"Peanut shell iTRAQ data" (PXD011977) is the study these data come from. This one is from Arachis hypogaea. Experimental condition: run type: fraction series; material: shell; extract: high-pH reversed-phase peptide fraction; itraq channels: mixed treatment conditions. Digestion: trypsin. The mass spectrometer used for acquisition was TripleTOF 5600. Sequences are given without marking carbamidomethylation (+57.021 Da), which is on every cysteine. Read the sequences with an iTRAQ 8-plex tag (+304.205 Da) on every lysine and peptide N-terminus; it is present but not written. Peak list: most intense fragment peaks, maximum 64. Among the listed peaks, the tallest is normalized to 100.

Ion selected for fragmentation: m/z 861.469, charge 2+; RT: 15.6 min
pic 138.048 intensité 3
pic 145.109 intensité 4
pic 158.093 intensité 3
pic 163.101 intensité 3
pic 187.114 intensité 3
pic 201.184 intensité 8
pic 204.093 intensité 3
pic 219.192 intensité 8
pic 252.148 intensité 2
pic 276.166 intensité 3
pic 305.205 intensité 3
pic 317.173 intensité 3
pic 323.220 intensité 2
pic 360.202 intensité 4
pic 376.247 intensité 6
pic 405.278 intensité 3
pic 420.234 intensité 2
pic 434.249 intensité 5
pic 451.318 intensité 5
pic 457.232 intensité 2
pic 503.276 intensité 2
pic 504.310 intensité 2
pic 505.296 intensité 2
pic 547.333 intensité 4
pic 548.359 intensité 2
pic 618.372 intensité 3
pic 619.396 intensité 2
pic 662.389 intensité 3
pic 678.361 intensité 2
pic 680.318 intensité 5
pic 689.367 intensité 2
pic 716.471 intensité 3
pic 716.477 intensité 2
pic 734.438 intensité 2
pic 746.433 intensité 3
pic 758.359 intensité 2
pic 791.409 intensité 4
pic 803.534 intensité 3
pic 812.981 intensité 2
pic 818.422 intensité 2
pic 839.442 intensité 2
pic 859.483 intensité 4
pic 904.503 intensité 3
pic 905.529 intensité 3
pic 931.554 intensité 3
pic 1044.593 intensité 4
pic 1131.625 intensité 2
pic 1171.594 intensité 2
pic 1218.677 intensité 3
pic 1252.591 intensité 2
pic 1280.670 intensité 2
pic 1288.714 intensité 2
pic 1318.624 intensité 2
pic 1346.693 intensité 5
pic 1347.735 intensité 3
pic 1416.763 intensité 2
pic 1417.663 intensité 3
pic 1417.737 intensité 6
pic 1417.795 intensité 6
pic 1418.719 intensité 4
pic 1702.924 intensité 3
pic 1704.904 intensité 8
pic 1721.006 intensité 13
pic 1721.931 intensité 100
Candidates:
  AQNAELISVSETR, 0.90
Bonds covered: 6 of 12
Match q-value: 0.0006
Order not shown by the fragments: N3-E5, V9-E11, T12-R13
What each peak is:
y1-NH3+ 158.09
y2+ 276.17
b1+ 376.25
b2+ 504.31
b5+ 818.42
y8+ 904.50
b7+ 1044.59
b8+ 1131.63
y12+ 1346.69
precursor+ 1721.93